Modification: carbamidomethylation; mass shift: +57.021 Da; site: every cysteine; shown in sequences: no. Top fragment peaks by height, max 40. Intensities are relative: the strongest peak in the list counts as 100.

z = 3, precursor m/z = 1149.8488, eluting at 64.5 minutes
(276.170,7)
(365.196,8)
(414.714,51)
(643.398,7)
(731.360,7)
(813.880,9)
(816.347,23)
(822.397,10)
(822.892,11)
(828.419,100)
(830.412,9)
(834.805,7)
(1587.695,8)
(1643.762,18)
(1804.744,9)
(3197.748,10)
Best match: FKPLDTTTDGFECEYPGLGNDFDPPSEKDR [0.60]
Ion assignments: b2 at 276.17 | y7^2 at 414.71 | y6 at 731.36 | y15-NH3^2 at 813.88 | y15^2 at 822.40 | y15^2 13C at 822.89 | y7 at 828.42 | y15 at 1643.76 | b15 at 1804.74

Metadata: This one is from Aspergillus brasiliensis CBS 101740. The sample: strain: CBS 101740; material: conidia; treatment: untreated control; dose: 0 J/cm2. Proteins were subjected to digestion with trypsin. Acquisition was done on Q Exactive HF.